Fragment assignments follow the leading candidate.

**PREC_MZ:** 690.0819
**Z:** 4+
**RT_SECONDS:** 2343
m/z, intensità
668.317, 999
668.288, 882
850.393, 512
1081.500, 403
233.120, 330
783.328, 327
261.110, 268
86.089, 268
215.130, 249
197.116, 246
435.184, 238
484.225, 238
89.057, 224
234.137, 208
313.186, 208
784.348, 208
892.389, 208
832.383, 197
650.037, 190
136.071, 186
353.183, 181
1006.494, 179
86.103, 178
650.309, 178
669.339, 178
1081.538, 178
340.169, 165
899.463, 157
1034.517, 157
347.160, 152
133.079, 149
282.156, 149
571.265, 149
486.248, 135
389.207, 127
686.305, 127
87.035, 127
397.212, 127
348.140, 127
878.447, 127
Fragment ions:
- y6, 668.32
- b8, 850.39
- y10, 1081.50
- y7, 783.33
- b4, 435.18
- y4, 484.23
- internal QIA, 313.19
- b8-H2O, 832.38
- y6-H2O, 650.31
- b10, 1034.52
- y5, 571.27
- y3, 397.21
Leading candidate: M[Oxidation]LSSLSSQIAQISNSLNALDPSSYSK
Match probability: 90%
Modified residues: oxidation on M1
Error: -20.1 ppm
Explained intensity: 39%
Backbone bonds with an ion: 9 of 25
Neutral mass: 2756.298 Da

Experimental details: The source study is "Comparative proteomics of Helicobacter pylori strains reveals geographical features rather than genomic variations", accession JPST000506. Conditions of this sample: organism: Helicobacter pylori. Cleaved with trypsin.